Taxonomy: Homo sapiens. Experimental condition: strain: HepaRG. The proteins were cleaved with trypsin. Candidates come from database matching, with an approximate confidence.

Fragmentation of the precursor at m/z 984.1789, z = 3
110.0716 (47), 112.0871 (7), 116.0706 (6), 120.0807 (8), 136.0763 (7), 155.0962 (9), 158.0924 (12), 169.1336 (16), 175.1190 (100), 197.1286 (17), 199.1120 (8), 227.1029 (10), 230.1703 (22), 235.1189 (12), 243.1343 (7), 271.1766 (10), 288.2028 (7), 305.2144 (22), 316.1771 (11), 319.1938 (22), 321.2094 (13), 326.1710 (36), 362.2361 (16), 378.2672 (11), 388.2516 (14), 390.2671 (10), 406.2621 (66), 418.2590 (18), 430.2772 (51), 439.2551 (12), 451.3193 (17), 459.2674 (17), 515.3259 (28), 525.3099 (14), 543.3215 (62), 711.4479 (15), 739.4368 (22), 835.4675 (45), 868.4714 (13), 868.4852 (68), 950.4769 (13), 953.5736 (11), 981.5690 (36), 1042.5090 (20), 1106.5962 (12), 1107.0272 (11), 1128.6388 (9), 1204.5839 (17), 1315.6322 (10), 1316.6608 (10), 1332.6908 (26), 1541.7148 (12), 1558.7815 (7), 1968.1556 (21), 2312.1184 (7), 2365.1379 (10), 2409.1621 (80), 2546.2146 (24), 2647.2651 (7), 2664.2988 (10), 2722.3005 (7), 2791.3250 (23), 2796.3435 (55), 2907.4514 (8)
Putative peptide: [TMTpro]-THPVEIFYTPEPERDYLEAAIR, almost certain
Monoisotopic mass: 2949.5197 Da; Mass error: -1.6 ppm; Matched intensity: 60%; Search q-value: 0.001; Protein match: ATP-dependent RNA helicase DHX15 (DHX15, O43143); Location: 316-337; Taxon: Homo sapiens; Order taken from the database: P3-V4, Y8-T9, P10-E11, P12-E13, R14-D15, Y16-E18
Labelled peaks: y(1) (175.1190) | b(5) (868.4852) | b(1) (406.2621) | b(2) (543.3215) | y(4) (430.2772) | imm H (110.0716) | y(7) (835.4675) | b(6) (981.5690) | int PVE (326.1710) | a(2) (515.3259) | y(11) (1332.6908) | tag ion (305.2144) | b(4) (739.4368) | int PV (197.1286) | int PV-CO (169.1336) | a(4) (711.4479) | b(2)-H2O (525.3099) | int PVEI (439.2551) | y(9) (1106.5962) | int HP (235.1189) | y(1)-NH3 (158.0924) | a(1) (378.2672) | a(6) (953.5736) | y(2)-NH3 (271.1766) | int PE (227.1029) | b(7) (1128.6388) | imm F (120.0807) | imm Y (136.0763) | imm R-NH3 (112.0871) | y(13) (1558.7815) | y(2) (288.2028) | int EI (243.1343)